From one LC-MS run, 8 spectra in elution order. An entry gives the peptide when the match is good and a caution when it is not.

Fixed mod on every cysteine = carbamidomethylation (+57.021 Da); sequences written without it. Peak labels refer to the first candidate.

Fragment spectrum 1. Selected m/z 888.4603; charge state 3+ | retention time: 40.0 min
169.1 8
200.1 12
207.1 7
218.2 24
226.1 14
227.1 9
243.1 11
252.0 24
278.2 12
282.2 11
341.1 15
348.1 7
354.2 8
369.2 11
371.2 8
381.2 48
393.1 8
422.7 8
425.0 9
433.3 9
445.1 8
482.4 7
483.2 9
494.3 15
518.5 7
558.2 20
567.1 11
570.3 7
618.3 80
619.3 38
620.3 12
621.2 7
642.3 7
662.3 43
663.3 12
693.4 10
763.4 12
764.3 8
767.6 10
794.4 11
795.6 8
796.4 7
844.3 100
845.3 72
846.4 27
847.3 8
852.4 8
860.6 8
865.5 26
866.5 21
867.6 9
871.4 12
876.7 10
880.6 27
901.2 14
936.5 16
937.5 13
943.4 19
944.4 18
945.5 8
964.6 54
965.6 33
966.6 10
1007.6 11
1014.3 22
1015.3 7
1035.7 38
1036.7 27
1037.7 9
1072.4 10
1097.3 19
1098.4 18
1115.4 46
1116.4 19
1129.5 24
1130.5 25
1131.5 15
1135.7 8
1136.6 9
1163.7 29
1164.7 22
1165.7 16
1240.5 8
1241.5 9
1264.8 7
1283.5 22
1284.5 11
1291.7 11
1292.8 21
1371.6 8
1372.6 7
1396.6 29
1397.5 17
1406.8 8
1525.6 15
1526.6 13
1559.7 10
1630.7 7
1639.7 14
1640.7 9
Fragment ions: 278.2 is y(2) +MK | 393.1 is y(3) +D | 618.3 is y(5) +PQ | 844.3 is y(7) +PE | 422.7 is y(7)²⁺ | 943.4 is y(8) +V | 1072.4 is y(9) +E | 1129.5 is y(10) +G | 1371.6 is y(12) +NQ | 369.2 is b(3) +VLR | 693.4 is b(6) +PQV | 794.4 is b(7) +T | 865.5 is b(8) +A | 433.3 is b(8)²⁺ | 964.6 is b(9) +V | 1035.7 is b(10) +A | 518.5 is b(10)²⁺ | 1163.7 is b(11) +Q | 1291.7 is b(12) +Q | 767.6 is b(14)²⁺ +NQ | 860.6 is b(16)²⁺ +GE | 1240.5 is y(11)-NH3 | 1007.6 is a(10) | 619.3 is y(5)+i | 965.6 is b(9)+i | 1036.7 is b(10)+i | 1164.7 is b(11)+i | 1372.6 is y(12)+i
Peptide call: VLRPQVTAVAQQNQGEVPEPQDMK picked at isotope +1, 0.80
Observed mass: 2662.359 Da (M+1 peak)

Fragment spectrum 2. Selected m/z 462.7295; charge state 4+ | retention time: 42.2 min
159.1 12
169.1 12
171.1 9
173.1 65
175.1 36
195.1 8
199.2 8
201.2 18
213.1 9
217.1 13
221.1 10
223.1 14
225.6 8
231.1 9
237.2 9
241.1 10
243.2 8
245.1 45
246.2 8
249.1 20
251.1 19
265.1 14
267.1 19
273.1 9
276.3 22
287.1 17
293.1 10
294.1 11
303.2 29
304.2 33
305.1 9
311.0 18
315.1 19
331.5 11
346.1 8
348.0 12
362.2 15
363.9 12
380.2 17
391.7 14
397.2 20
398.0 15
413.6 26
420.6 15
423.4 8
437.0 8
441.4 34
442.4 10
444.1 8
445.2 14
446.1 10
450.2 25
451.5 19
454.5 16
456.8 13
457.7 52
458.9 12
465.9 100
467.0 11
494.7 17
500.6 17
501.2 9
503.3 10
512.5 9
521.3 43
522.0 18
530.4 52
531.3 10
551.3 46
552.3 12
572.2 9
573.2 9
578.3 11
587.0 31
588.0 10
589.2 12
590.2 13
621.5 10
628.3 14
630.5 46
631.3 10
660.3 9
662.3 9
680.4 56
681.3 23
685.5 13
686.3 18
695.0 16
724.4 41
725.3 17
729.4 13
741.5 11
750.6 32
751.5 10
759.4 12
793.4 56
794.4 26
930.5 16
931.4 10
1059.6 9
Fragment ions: nothing assigned
Peptide call: no confident match
Observed mass: 1846.889 Da

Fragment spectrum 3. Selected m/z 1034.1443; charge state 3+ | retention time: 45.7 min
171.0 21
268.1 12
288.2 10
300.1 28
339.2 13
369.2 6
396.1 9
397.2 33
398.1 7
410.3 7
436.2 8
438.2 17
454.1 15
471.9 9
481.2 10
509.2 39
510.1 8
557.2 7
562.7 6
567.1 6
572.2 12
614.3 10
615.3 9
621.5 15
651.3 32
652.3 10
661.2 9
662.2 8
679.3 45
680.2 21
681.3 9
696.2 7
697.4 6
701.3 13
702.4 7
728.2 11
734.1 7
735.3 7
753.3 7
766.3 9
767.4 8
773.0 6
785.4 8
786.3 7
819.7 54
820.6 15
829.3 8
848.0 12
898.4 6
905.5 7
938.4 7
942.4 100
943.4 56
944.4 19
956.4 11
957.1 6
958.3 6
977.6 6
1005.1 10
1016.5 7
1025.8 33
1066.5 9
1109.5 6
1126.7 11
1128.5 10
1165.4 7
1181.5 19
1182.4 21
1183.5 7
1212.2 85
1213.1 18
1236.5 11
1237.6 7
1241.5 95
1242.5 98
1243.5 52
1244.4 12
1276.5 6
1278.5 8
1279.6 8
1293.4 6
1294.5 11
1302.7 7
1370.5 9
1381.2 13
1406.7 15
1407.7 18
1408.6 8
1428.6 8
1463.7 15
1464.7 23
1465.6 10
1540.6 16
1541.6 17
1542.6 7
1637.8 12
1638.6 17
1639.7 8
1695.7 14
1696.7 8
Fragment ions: 557.2 is y(5) | 614.3 is y(6) +G | 701.3 is y(7) +S | 829.3 is y(9) +GA | 942.4 is y(10) +P[Oxidation] | 471.9 is y(10)²⁺ | 1128.5 is y(12) +GE | 1241.5 is y(13) +P[Oxidation] | 1370.5 is y(14) +E | 1540.6 is y(16) +P[Oxidation]G | 1637.8 is y(17) +P | 819.7 is y(17)²⁺ | 848.0 is y(18)²⁺ +G | 1126.7 is y(23)²⁺ | 171.0 is b(2) +GL | 438.2 is b(5) +P[Oxidation]GP | 679.3 is b(8) +P[Oxidation]GA | 1278.5 is b(14) | 1406.7 is b(15) +Q | 1463.7 is b(16) +G | 1005.1 is y(21)-H2O²⁺ | 661.2 is b(8)-H2O | 410.3 is a(5) | 651.3 is a(8) | 680.2 is b(8)+i | 702.4 is y(7)+i | 943.4 is y(10)+i | 1279.6 is b(14)+i | 1541.6 is y(16)+i
Peptide call: GLP[Oxidation]GPP[Oxidation]GAP[Oxidation]GPQGFQGPP[Oxidation]GEP[Oxidation]GEP[Oxidation]GASGPMGPR, 0.50 or GLPGP[Oxidation]P[Oxidation]GAP[Oxidation]GPQGFQGPP[Oxidation]GEP[Oxidation]GEP[Oxidation]GASGPMGPR, 0.10 or GLP[Oxidation]GP[Oxidation]PGAP[Oxidation]GPQGFQGPP[Oxidation]GEP[Oxidation]GEP[Oxidation]GASGPMGPR, 0.05
Observed mass: 3099.411 Da

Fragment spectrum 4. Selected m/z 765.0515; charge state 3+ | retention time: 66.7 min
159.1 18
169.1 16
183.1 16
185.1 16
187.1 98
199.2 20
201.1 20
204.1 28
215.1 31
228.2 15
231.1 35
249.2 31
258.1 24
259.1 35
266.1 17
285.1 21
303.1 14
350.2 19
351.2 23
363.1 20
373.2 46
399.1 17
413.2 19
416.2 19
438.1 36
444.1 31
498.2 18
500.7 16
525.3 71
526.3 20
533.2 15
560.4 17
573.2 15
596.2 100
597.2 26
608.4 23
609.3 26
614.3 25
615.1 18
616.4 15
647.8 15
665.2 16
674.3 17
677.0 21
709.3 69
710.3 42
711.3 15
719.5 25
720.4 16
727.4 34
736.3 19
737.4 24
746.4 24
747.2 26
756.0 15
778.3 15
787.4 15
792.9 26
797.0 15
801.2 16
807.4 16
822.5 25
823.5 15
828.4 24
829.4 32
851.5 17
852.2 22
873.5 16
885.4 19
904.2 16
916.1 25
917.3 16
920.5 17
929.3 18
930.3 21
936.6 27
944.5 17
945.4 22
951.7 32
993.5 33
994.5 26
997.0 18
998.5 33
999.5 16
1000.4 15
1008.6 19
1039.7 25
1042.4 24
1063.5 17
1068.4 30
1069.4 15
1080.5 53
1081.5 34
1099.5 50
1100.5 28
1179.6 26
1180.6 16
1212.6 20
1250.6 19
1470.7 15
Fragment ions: 204.1 is y(2) +GK | 351.2 is y(3) +F | 438.1 is y(4) +S | 525.3 is y(5) +S | 596.2 is y(6) +A | 709.3 is y(7) +I | 822.5 is y(8) +L | 936.6 is y(9) +N | 993.5 is y(10) +G | 1080.5 is y(11) +S | 1250.6 is y(13) +GL | 797.0 is y(16)²⁺ +QTL | 1039.7 is y(21)²⁺ | 215.1 is b(2) +DV | 828.4 is b(8) | 929.3 is b(9) +T | 1042.4 is b(10) +L | 1099.5 is b(11) +G | 1212.6 is b(12) +L | 1470.7 is b(15) +SGN | 736.3 is b(15)²⁺ | 792.9 is b(16)²⁺ +L | 1063.5 is y(11)-NH3 | 187.1 is a(2) | 350.2 is a(3) | 526.3 is y(5)+i | 597.2 is y(6)+i | 823.5 is y(8)+i | 994.5 is y(10)+i | 1081.5 is y(11)+i | 1100.5 is b(11)+i
Peptide call: DVYGGAHQTLGLSGNLIASSFGK picked at isotope +1, 0.30 or DVYGGAHQTLGLSGN[Deamidated]LIASSFGK, 0.30 or DVYGGAHQ[Deamidated]TLGLSGNLIASSFGK, 0.15
Observed mass: 2292.133 Da (M+1 peak)

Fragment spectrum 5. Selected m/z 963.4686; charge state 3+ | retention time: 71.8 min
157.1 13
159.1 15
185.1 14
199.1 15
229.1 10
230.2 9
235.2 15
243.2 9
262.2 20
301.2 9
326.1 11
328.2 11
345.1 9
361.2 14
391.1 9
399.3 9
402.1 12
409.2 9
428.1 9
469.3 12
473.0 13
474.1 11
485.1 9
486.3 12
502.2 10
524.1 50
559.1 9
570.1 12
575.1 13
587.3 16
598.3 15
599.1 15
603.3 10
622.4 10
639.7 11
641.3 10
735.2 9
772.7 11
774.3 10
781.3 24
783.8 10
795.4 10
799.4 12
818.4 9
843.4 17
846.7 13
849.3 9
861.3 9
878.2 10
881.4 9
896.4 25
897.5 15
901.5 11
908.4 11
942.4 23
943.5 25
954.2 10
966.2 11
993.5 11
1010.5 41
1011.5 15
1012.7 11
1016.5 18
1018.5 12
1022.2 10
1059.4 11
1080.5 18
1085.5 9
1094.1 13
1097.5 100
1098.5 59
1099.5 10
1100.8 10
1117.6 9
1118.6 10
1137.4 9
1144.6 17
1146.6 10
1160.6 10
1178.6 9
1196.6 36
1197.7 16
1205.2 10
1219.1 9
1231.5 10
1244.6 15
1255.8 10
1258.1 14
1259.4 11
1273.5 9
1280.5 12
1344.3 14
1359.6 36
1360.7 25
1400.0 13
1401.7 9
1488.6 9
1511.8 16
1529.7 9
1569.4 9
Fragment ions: 262.2 is y(2) +SR | 361.2 is y(3) +V | 524.1 is y(4) +Y | 781.3 is y(7) +SGI | 896.4 is y(8) +D | 1010.5 is y(9) +N | 1097.5 is y(10) +S | 1196.6 is y(11) +V | 1359.6 is y(12) +Y | 469.3 is b(6) | 843.4 is b(9) +FNI | 846.7 is b(17)²⁺ | 157.1 is y(1)-H2O | 993.5 is y(9)-NH3 | 1080.5 is y(10)-NH3 | 1178.6 is y(11)-H2O | 598.3 is b(7)-H2O | 897.5 is y(8)+i | 1011.5 is y(9)+i | 1098.5 is y(10)+i | 1197.7 is y(11)+i | 1360.7 is y(12)+i
Peptide call: GPSGLGFNIVGGTDQQYVSNDSGIYVSR picked at isotope +1, 0.85
Chemical formula: C125H191N35O44
Cleavages seen: 11 of 27
Observed mass: 2887.384 Da (M+1 peak)

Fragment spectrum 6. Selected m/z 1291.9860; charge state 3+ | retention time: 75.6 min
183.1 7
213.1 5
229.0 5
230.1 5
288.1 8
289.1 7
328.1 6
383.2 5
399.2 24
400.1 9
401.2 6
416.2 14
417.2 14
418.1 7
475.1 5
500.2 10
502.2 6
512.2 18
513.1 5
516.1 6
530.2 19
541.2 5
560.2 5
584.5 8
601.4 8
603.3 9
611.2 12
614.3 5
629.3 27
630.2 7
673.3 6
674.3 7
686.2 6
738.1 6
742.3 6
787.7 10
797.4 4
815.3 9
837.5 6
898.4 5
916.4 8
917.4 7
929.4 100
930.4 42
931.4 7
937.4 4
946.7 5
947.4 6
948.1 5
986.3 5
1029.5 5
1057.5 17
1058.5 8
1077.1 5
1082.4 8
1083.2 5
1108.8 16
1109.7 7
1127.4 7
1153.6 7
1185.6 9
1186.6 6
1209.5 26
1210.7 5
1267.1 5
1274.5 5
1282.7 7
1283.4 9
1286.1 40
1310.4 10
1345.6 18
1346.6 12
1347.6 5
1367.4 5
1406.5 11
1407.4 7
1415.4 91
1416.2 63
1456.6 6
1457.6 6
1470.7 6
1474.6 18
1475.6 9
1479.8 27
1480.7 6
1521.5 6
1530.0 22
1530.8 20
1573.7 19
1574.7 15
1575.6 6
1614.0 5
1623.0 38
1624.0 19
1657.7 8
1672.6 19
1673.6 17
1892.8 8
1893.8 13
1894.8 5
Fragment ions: 475.1 is y(3) +WNR | 603.3 is y(4) +Q | 674.3 is y(5) +A | 929.4 is y(8) +PGT | 1057.5 is y(9) +K | 1346.6 is y(11) +CQ[Deamidated] | 1475.6 is y(12) +E | 1574.7 is y(13) +V | 837.5 is y(14)²⁺ +V | 1893.8 is y(16) +GY | 947.4 is y(16)²⁺ | 1108.8 is y(19)²⁺ +PIL | 1267.1 is y(23)²⁺ | 1310.4 is y(24)²⁺ +S | 1415.4 is y(26)²⁺ +PL | 1479.8 is y(27)²⁺ +K | 1623.0 is y(29)²⁺ +WT | 1672.6 is y(30)²⁺ +V | 417.2 is b(4) | 530.2 is b(5) +L | 629.3 is b(6) +V | 815.3 is b(7) +W | 916.4 is b(8) +T | 1456.6 is b(13) | 1657.7 is b(16) +GGS | 213.1 is b(2)-H2O | 512.2 is b(5)-H2O | 611.2 is b(6)-H2O | 797.4 is b(7)-H2O | 898.4 is b(8)-H2O | 502.2 is a(5) | 787.7 is y(21)³⁺ or y(13)²⁺ | 1209.5 is y(22)²⁺ or y(33)-H2O³⁺ | 1286.1 is parent-H2O³⁺ | 513.1 is b(5)-H2O+i | 630.2 is b(6)+i | 930.4 is y(8)+i | 1058.5 is y(9)+i | 1347.6 is y(11)+i | 1575.6 is y(13)+i | 1894.8 is y(16)+i
Peptide call: ETADLVWTKPLSDGGSPILGYVVECQ[Deamidated]KPGTAQWNR, 0.25 or ETADLVWTKPLSDGGSPILGYVVECQKPGTAQWNR picked at isotope +1, 0.20
Observed mass: 3872.936 Da

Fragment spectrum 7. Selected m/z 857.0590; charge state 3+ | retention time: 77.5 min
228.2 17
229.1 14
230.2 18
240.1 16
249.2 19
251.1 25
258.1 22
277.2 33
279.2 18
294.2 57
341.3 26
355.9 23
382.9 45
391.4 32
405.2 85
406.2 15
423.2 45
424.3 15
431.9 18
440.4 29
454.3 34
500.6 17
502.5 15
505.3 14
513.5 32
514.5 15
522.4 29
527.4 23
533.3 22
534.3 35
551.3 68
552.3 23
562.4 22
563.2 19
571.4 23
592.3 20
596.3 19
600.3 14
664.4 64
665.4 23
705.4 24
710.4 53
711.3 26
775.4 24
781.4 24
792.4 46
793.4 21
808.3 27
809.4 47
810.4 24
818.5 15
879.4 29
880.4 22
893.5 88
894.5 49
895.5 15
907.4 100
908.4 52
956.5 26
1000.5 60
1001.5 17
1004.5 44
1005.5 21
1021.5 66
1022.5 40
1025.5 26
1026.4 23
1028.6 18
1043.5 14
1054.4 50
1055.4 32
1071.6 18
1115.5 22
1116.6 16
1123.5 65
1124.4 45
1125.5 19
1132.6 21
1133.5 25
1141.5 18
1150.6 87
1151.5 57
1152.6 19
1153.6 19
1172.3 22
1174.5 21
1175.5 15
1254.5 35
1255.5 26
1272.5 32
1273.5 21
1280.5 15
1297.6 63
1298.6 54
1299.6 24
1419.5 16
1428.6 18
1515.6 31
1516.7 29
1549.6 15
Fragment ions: 294.2 is y(2) +FK | 423.2 is y(3) +E | 551.3 is y(4) +Q | 664.4 is y(5) +I | 792.4 is y(6) +Q | 893.5 is y(7) +T | 1021.5 is y(8) +Q | 1150.6 is y(9) +E | 1297.6 is y(10) +F | 1428.6 is y(11) +M | 1515.6 is y(12) +S | 228.2 is b(2) +RA | 808.3 is b(8) | 907.4 is b(9) +V | 454.3 is b(9)²⁺ | 1054.4 is b(10) +F | 1141.5 is b(11) +S | 571.4 is b(11)²⁺ | 1272.5 is b(12) +M | 1419.5 is b(13) +F | 710.4 is b(13)²⁺ | 533.3 is y(4)-H2O | 1132.6 is y(9)-H2O | 1133.5 is y(9)-NH3 | 596.3 is b(7)-H3PO4 | 355.9 is b(8)-H3PO4²⁺ | 809.4 is b(9)-H3PO4 | 956.5 is b(10)-H3PO4 | 1043.5 is b(11)-H3PO4 | 522.4 is b(11)-H3PO4²⁺ | 562.4 is b(11)-H2O²⁺ | 879.4 is a(9) | 424.3 is y(3)+i | 552.3 is y(4)+i | 665.4 is y(5)+i | 793.4 is y(6)+i | 810.4 is b(9)-H3PO4+i | 894.5 is y(7)+i | 908.4 is b(9)+i | 1022.5 is y(8)+i | 1055.4 is b(10)+i | 1151.5 is y(9)+i | 1273.5 is b(12)+i | 1298.6 is y(10)+i | 1516.7 is y(12)+i
Peptide call: RAGGANS[Phospho]NVFSMFEQTQIQEFK, 0.95
Chemical formula: C108H166N31O38PS
Cleavages seen: 14 of 21
Observed mass: 2568.155 Da

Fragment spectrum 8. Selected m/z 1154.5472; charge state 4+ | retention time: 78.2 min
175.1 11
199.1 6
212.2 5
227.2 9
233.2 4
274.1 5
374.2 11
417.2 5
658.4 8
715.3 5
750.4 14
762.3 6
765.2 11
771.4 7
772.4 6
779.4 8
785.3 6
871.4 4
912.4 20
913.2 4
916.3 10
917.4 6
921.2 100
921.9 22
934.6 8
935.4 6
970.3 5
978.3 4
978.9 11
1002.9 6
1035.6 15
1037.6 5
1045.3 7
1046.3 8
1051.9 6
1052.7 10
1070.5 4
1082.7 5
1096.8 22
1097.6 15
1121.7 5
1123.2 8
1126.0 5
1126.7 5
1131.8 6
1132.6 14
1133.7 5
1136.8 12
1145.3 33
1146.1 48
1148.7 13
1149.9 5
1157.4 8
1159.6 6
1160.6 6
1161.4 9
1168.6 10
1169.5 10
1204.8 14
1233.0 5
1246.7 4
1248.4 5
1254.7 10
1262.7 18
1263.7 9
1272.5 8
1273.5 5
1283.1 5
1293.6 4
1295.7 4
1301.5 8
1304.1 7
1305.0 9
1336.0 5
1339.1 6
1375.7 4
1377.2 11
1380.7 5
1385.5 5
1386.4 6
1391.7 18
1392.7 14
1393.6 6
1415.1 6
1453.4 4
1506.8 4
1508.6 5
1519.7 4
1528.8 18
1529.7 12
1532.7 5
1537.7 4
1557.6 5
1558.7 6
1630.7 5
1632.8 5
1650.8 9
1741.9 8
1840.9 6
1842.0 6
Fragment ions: 1070.5 is y(9) | 1169.5 is y(10) +V | 1082.7 is y(18)²⁺ | 1254.7 is y(22)²⁺ | 1304.1 is y(23)²⁺ +V | 978.9 is y(25)³⁺ +YY | 1632.8 is y(28)²⁺ +DSE | 227.2 is b(2) +IL | 374.2 is b(3) +F | 1528.8 is b(26)²⁺ | 1052.7 is y(9)-H2O | 199.1 is a(2) | 1168.6 is y(20)²⁺ or b(20)²⁺
Peptide call: ILFINNCQMTDDSEYYVTAGDEKCSTELFVREPPIMVTK picked at isotope +1, 0.75 or ILFINN[Deamidated]CQMTDDSEYYVTAGDEKCSTELFVREPPIMVTK, 0.05 or ILFIN[Deamidated]NCQMTDDSEYYVTAGDEKCSTELFVREPPIMVTK, 0.05
Observed mass: 4614.160 Da (M+1 peak)

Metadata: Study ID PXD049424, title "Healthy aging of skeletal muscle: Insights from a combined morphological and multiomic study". Taxonomy: Homo sapiens. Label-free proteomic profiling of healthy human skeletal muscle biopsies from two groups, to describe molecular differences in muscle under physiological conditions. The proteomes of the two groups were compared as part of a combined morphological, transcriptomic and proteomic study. Conditions of this sample: material: skeletal muscle biopsy; clinical group: healthy (no neuromuscular disorder); extract: whole tissue protein lysate, tryptic digest. Proteins were proteolysed with trypsin. Run on Orbitrap Fusion Lumos, fragmented with HCD. The fragment scans are low resolution (about ±0.5 m/z).